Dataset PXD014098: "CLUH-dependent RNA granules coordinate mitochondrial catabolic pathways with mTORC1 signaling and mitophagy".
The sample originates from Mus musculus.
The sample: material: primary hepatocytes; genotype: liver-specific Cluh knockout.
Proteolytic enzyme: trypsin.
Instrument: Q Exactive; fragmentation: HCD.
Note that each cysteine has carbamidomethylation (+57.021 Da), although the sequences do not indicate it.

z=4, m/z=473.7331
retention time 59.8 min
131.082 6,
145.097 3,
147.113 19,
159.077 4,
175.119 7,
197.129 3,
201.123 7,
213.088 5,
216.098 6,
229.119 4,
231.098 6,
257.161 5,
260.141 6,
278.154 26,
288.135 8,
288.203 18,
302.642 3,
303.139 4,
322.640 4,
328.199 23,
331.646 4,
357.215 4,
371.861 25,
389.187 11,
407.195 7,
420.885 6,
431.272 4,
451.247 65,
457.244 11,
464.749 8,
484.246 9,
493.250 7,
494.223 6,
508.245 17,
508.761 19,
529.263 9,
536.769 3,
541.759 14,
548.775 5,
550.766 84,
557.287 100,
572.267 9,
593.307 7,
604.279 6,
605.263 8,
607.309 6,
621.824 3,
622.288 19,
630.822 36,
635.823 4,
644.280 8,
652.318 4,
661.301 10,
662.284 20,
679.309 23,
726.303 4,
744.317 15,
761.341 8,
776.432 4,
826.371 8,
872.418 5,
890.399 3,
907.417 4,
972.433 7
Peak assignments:
m/z 147.113: y1 +K
m/z 278.154: y2 +M
m/z 407.195: y3 +E
m/z 508.245: y4 +T
m/z 622.288: y5 +N
m/z 679.309: y6 +G
m/z 907.417: y8 +DI
m/z 257.161: b3 +KGA
m/z 328.199: b4 +A
m/z 457.244: b5 +E
m/z 572.267: b6 +D
m/z 744.317: b8 +GD
m/z 872.418: b9 +K
m/z 493.250: b10 2+ +L
m/z 550.766: b11 2+ +D
m/z 607.309: b12 2+ +I
m/z 635.823: b13 2+ +G
m/z 260.141: y2-H2O
m/z 389.187: y3-H2O
m/z 604.279: y5-H2O
m/z 605.263: y5-NH3
m/z 302.642: y5-H2O 2+
m/z 303.139: y5-NH3 2+
m/z 661.301: y6-H2O
m/z 662.284: y6-NH3
m/z 331.646: y6-NH3 2+
m/z 890.399: y8-NH3
m/z 652.318: y12-NH3 2+
m/z 726.303: b8-H2O
m/z 484.246: b10-H2O 2+
m/z 541.759: b11-H2O 2+
m/z 201.123: internal LD-CO
m/z 213.088: internal TE-H2O
m/z 216.098: internal NT
m/z 229.119: internal LD
m/z 231.098: internal TE
m/z 357.215: internal DKL
Peptide matches:
* KGAAEDGDKLDIGNTEMK - confident
PTMs: none; Formula: C77H130N22O31S; Monoisotopic mass: 1890.8993 Da; Backbone bonds with an ion: 14 of 17; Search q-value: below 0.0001; Measured neutral mass: 1890.903 Da; Residues whose order the peaks leave open: K1-A3, G7-D8